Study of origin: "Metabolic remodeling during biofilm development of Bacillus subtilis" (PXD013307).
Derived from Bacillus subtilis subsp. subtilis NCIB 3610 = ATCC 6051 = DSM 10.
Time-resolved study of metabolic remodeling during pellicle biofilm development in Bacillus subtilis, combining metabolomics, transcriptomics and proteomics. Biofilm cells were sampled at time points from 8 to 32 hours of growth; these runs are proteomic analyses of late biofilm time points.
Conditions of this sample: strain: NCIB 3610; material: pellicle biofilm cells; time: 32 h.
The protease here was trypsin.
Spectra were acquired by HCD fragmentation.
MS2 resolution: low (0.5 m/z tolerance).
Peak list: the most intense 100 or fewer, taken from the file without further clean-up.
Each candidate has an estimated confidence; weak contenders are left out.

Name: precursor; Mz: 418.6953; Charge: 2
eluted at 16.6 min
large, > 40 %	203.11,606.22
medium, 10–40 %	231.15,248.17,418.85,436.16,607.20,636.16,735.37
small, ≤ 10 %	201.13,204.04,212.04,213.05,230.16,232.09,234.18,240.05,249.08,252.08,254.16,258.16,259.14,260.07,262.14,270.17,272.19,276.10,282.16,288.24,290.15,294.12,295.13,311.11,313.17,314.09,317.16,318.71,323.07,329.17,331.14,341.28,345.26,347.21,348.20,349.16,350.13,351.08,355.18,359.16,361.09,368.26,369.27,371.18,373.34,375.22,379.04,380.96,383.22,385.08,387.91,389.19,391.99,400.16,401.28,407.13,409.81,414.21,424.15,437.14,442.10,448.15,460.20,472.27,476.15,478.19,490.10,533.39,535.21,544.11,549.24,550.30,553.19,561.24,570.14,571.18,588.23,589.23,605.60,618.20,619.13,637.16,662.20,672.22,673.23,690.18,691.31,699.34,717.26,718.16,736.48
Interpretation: TEQMAEK - very strong, 99%
PTMs: none
Molecular formula: C33H57N9O14S
Precursor error: +1.8 ppm
Cleavages seen: 5 of 6
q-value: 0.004
From protein: Nucleoside diphosphate kinase (ndk, P31103)
Residues: 42-48
Protein's organism: Bacillus subtilis
Measured neutral mass: 835.376 Da
Residues whose order the peaks leave open: E6-K7
Peak assignments: 203.11 is a2+, 213.05 is b2-H2O+, 231.15 is b2+, 258.16 is y2-H2O+, 276.10 is y2+, 347.21 is y3+, 409.81 is p-H2O++, 478.19 is y4+, 561.24 is b5+, 606.22 is y5+, 607.20 is y5+ iso1, 735.37 is y6+, 736.48 is y6+ iso1